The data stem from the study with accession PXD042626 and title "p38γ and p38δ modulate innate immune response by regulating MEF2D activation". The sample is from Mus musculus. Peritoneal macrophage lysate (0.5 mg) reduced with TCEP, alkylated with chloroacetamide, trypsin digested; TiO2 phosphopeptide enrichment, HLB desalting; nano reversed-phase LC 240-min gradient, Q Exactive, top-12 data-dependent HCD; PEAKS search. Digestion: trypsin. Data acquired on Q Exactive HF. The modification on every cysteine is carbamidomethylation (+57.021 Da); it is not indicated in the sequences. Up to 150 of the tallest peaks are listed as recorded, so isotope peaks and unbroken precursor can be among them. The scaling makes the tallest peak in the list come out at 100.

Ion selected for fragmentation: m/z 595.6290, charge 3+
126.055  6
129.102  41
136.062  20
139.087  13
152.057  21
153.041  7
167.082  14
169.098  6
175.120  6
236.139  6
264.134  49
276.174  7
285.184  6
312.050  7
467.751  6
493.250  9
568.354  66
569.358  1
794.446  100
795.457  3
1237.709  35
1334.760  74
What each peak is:
internal-PA 169.098
y1 175.120
y5-17^2 276.174
y5 568.354
y5 iso1 569.358
y7 794.446
y11 1237.709
y12 1334.760
First choice: DAS[+79.9663]PPPAFKPEPPKAR (confidence 90%)
Modified residues: phosphorylation on S3
Elemental formula: C78H122N21O25P
Calculated mass: 1783.8658 Da
Precursor error: -0.4 ppm
Matched intensity: 59%
Bonds covered: 5 of 15
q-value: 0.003
Protein match: Tight junction protein 2 (Tjp2, Q9Z0U1)
Position in protein: 966-981
Taxon: Mus musculus
Precursor neutral mass: 1783.865 Da
Order not fixed by the main ion series: D1-P4, P6-K9, P10-E11, P12-A15